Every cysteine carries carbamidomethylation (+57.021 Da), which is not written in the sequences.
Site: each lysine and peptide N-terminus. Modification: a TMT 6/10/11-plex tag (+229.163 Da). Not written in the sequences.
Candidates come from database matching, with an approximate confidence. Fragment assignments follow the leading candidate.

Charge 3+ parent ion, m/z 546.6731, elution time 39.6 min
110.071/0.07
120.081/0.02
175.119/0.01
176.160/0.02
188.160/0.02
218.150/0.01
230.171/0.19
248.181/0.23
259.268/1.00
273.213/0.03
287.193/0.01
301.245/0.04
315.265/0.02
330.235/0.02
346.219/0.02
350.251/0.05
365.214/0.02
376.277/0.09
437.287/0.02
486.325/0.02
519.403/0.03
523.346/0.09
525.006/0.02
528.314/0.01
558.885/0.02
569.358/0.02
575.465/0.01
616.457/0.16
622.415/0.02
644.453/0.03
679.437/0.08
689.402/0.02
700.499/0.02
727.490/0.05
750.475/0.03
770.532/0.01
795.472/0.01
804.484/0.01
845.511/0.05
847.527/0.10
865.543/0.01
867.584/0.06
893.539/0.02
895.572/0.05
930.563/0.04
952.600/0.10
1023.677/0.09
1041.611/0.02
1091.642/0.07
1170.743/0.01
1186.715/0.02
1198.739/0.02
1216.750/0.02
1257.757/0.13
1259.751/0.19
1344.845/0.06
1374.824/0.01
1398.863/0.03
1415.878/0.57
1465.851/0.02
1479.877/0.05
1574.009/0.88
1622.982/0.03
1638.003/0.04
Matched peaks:
230.171  tag ion
616.457  a2
952.600  b6-CH4SO
847.527  y6
523.346  y2
376.277  y1
679.437  y4
727.490  b3-CH4SO
1638.003  prec
930.563  y7-CH4SO
644.453  b2
750.475  y5
1198.739  b8-CH4SO
120.081  imm(F)
622.415  y3
287.193  b1
Shortlist:
  GKM[+15.9949]PAGVFK, probability 0.90
Elemental formula: C67[13C]12H131N14[15N]3O17S
Matched intensity: 20%
Backbone bonds with an ion: 8 of 8
Protein: Menaquinol:cytochrome c reductase cytochrome c subunit (qcrC, P46913)
Protein positions: 228-236
Organism: Bacillus subtilis
Precursor neutral mass: 1636.997 Da
Order taken from the database: none

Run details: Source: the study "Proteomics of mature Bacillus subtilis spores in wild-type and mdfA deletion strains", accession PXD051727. The sample material stems from Bacillus subtilis PY79. Experimental condition: strain: PY79; material: mature spores; extract: high pH reversed-phase peptide fraction; fraction: 8. Proteins were cut into peptides with trypsin. MS used: Orbitrap Fusion.